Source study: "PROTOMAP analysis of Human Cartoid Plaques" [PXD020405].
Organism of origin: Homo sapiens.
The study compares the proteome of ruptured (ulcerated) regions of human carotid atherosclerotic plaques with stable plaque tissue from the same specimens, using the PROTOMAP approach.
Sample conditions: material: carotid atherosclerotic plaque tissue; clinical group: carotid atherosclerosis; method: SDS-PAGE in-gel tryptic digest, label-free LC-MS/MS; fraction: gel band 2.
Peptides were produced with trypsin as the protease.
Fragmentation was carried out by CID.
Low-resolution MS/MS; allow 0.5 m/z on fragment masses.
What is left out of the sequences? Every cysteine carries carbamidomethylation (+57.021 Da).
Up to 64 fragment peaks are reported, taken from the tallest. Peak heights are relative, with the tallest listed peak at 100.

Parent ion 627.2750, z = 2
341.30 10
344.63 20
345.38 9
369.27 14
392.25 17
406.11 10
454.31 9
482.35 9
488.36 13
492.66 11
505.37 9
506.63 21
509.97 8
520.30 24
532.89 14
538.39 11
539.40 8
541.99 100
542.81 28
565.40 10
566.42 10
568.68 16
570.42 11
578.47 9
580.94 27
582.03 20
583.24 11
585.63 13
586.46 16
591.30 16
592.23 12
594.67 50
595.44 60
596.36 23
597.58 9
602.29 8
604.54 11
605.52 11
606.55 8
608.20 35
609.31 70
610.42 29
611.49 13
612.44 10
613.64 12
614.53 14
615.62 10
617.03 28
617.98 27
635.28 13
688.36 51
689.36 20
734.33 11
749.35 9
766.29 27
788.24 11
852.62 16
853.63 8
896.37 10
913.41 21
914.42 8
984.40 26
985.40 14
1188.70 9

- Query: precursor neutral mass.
  Multiplying (m/z − 1.00728) by 2 gives a neutral mass of 1252.535 Da.

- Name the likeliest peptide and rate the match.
  VAVAM[Oxidation]MDQGCR
Probability correct: 98%

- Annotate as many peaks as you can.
  b(4) (341.30); y(3) (392.25); b(5) (488.36); y(4) (520.30); y(5) (635.28); b(7) (734.33); y(6)-NH3 (749.35); y(6) (766.29); y(7)-NH3 (896.37); y(7) (913.41); y(7)+i (914.42); y(8) (984.40); y(8)+i (985.40)

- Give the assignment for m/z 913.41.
  The ion observed at m/z 913.41 is y(7). It represents the last 7 residues (MMDQGCR), charge 1+.

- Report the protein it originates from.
  Stabilin-1 (STAB1, Q9NY15), residues 378 to 388.

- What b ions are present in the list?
  b4, b5 and b7.